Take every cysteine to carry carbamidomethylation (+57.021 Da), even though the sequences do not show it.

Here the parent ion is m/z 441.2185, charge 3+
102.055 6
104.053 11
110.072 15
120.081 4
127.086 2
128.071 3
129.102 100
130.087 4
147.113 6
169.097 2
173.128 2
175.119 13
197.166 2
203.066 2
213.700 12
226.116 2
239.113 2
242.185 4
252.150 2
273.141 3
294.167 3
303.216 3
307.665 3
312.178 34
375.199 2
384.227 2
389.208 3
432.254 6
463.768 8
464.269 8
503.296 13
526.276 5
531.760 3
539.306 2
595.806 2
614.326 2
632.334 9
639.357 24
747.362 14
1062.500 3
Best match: MKDSLDEAERK
Estimated confidence: 99%
Modifications: none | Molecular formula: C53H92N16O21S | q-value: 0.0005 | Order not fixed by the main ion series: D3-L5
Marked peaks: 102.06 imm. E; 104.05 imm. M; 129.10 y(1)-18; 130.09 y(1)-17; 147.11 y(1); 252.15 y(4)(2+); 303.22 y(2); 307.67 y(5)-18(2+); 432.25 y(3); 503.30 y(4); 531.76 y(9)(2+); 595.81 y(10)(2+); 614.33 y(5)-18; 632.33 y(5); 747.36 y(6); 1062.50 y(9)

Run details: Biological source: Dreissena polymorpha. Cleaved with trypsin. Spectra from Q Exactive HF.